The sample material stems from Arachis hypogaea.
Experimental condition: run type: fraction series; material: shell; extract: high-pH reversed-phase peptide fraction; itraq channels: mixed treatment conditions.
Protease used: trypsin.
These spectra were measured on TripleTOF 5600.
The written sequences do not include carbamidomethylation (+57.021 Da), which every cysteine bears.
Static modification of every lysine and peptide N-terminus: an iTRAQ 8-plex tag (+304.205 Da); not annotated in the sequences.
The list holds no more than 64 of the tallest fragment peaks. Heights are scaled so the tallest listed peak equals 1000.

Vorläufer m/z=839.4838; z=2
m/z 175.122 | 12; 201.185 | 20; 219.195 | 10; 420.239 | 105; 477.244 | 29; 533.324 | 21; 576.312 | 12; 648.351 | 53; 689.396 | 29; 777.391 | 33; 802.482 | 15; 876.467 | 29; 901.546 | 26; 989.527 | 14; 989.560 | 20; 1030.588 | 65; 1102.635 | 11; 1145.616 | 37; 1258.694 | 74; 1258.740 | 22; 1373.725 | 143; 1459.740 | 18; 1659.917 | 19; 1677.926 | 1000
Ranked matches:
- DIDEVILVGGSTR (very high)
Elemental formula: C65[13C]7H124N19[15N]O25
Mass error: +16.6 ppm
Share of listed intensity explained: 88%
Peaks accounted for:
m/z 175.122 | 12 [y1+]; 201.185 | 20 [unassigned]; 219.195 | 10 [unassigned]; 420.239 | 105 [b1+]; 477.244 | 29 [y5+]; 533.324 | 21 [b2+]; 576.312 | 12 [y6+]; 648.351 | 53 [b3+]; 689.396 | 29 [y7+]; 777.391 | 33 [b4+]; 802.482 | 15 [y8+]; 876.467 | 29 [b5+]; 901.546 | 26 [y9+]; 989.527 | 14 [unassigned]; 989.560 | 20 [b6+]; 1030.588 | 65 [y10+]; 1102.635 | 11 [b7+]; 1145.616 | 37 [y11+]; 1258.694 | 74 [y12+]; 1258.740 | 22 [b9+]; 1373.725 | 143 [unassigned]; 1459.740 | 18 [unassigned]; 1659.917 | 19 [unassigned]; 1677.926 | 1000 [precursor+]